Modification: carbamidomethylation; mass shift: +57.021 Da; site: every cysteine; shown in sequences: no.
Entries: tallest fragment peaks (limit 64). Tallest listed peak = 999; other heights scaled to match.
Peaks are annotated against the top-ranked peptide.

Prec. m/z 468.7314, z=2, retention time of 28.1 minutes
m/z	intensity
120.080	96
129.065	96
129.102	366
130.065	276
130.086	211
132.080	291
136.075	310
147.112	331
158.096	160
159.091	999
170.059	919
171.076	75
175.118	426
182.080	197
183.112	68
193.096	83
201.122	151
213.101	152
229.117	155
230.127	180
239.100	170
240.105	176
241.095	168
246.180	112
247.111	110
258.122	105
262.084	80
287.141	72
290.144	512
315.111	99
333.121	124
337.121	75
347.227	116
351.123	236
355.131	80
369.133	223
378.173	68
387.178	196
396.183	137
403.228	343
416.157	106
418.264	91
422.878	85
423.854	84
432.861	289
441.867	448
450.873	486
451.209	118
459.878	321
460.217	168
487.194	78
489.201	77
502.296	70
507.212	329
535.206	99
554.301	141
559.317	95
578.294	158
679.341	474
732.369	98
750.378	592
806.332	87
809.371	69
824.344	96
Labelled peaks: 147.11 y1, 246.18 y2, 347.23 y3, 418.26 y4, 578.29 y5, 679.34 y6, 750.38 y7, 258.12 b2, 129.10 y1-H2O, 130.09 y1-NH3, 201.12 y4-NH3^2+, 732.37 y7-H2O, 230.13 a2, 460.22 prec-NH3^2+, 315.11 internal ATC-H2O, 333.12 internal ATC, 159.09 imm(W)
Potential peptides: {"WATCATVK": 0.99}
Chemical formula: C41H65N11O12S; Calculated mass: 935.4535 Da; Backbone bonds with an ion: 7 of 7; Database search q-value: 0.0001; From protein: Titin (Ttn, A2ASS6); Protein positions: 23884-23891; Organism: Mus musculus; Measured neutral mass: 935.448 Da; Residues whose order the peaks leave open: none

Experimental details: Sampled organism(s): Mus musculus. Sample details: strain: C57BL/6J; material: quadriceps muscle; extract: multiplexed kinase inhibitor bead enrichment. Digestion: trypsin. Fragmentation: HCD; instrument: Q Exactive HF.